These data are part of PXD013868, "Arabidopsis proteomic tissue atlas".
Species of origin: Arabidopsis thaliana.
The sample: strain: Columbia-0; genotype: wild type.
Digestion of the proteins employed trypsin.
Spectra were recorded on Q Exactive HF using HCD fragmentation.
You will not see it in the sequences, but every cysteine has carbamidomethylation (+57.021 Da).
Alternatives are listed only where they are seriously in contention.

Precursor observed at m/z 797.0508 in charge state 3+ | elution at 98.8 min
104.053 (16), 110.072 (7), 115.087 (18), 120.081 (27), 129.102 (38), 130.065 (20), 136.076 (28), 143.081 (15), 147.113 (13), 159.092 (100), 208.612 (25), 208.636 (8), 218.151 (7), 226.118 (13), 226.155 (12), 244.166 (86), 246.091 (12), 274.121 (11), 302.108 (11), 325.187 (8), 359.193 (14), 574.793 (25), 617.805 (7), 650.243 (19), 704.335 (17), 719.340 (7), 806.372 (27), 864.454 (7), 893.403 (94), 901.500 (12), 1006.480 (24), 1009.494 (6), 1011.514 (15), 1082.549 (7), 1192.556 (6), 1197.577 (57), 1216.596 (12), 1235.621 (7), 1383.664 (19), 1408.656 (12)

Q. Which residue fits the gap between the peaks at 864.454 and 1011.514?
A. A difference of 147.060 is observed; it matches phenylalanine (F), residue mass 147.068.

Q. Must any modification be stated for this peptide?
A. No, none to report.

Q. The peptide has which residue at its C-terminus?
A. K (lysine).

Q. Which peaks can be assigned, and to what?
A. 120.08 F immonium | 129.10 y1-H2O | 136.08 Y immonium | 147.11 y1 | 159.09 W immonium | 226.16 y2-H2O | 244.17 y2 | 274.12 internal CL | 359.19 y3 | 719.34 y6 | 806.37 y7 | 864.45 b8 | 893.40 y8 | 1006.48 y9 | 1011.51 b9 | 1082.55 b10 | 1192.56 y10 | 1197.58 b11 | 1383.66 b12

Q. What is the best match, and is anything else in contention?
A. KVLGESSYFADWISSSCLDPK
Confidence in the match: almost certain, 99%
Next best: none

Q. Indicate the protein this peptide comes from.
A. (thale cress) hypothetical protein (AT9943_LOCUS15273, A0A7G2EYQ5), residues 415 to 435 (shared; other genes: 4).

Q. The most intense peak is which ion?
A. The signal at m/z 159.092 corresponds to W immonium, namely the immonium ion of tryptophan.

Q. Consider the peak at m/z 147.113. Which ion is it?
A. m/z 147.113: y1, the last residue (K), charge 1+.